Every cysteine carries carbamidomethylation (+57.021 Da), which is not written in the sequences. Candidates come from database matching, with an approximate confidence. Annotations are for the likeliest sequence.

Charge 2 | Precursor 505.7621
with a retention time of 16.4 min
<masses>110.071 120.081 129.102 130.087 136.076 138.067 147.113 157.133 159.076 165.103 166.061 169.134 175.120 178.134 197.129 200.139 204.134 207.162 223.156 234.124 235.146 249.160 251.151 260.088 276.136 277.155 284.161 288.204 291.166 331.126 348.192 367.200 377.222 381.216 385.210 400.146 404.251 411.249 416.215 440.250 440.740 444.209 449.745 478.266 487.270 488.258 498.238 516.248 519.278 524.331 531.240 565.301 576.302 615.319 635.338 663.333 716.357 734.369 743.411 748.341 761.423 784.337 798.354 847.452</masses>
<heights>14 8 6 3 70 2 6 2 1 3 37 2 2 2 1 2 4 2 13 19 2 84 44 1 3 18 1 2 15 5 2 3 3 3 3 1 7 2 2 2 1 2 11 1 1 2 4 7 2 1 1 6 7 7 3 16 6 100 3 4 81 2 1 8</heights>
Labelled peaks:
147.113 → y1
204.134 → y2
291.166 → y3
404.251 → y4
519.278 → y5
576.302 → y6
663.333 → y7
734.369 → y8
847.452 → y9
277.155 → b2
348.192 → b3
129.102 → y1-H2O
130.087 → y1-NH3
716.357 → y8-H2O
249.160 → a2
159.076 → AS internal
260.088 → SGD internal
331.126 → ASGD internal
136.076 → Imm-Y
Rank 1: YIASGDISGK [99%]
Elemental formula: C44H71N11O16 | Calculated monoisotopic mass: 1009.5080 Da | Explained intensity: 53% | Bonds covered: 9 of 9 | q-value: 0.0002 | Observed mass: 1009.510 Da | Cleavage: one end was not made by the enzyme

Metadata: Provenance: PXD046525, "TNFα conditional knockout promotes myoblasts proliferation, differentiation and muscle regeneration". Organism: Mus musculus. Peptides were produced with trypsin as the protease. Spectra were acquired by HCD fragmentation; the instrument was Orbitrap Exploris 480.